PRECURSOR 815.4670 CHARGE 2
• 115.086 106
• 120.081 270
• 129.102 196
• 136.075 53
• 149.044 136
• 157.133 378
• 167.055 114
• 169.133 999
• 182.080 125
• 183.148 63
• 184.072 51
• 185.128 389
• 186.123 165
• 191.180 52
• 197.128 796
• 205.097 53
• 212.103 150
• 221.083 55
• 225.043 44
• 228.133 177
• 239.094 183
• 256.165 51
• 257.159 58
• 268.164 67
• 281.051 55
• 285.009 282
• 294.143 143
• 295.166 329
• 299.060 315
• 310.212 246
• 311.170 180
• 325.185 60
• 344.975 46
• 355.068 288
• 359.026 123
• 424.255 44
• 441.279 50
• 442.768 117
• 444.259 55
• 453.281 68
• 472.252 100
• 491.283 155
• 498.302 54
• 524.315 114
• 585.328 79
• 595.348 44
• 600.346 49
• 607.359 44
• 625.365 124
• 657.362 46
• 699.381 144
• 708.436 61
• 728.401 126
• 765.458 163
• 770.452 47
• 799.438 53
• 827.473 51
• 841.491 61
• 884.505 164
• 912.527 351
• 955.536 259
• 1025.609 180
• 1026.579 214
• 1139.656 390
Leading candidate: IAAGKGPLGFLNPVLY (prob. 99%)
Modified residues: none | Bond coverage: 12 of 15 | Measured neutral mass: 1628.919 Da | Residues the ladder does not order: I1-A2, G4-K5, P13-V14
Matched peaks:
| m/z | ion |
|---|---|
| 1139.656 | b12+ |
| 185.128 | b2+ |
| 157.133 | a2+ |
| 912.527 | b10+ |
| 295.166 | y2+ |
| 120.081 | imm F |
| 310.212 | internal PVL |
| 311.170 | internal NPV |
| 1025.609 | b11+ |
| 765.458 | b9+ |
| 491.283 | y4+ |
| 182.080 | y1+ |
| 472.252 | internal FLNP |
| 268.164 | internal GPL |
| 708.436 | b8+ |
| 325.185 | internal LNP |
| 257.159 | internal AGK |
| 498.302 | b6+ |
| 136.075 | imm Y |
| 256.165 | b3+ |
| 441.279 | b5+ |
| 595.348 | b7+ |
| 424.255 | b5-NH3+ |

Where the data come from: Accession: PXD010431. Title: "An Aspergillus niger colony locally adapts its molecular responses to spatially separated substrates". Taxon: Aspergillus niger. The sample: extract: tryptic peptides. Cleaved with trypsin. The experiment used Q Exactive as its mass spectrometer.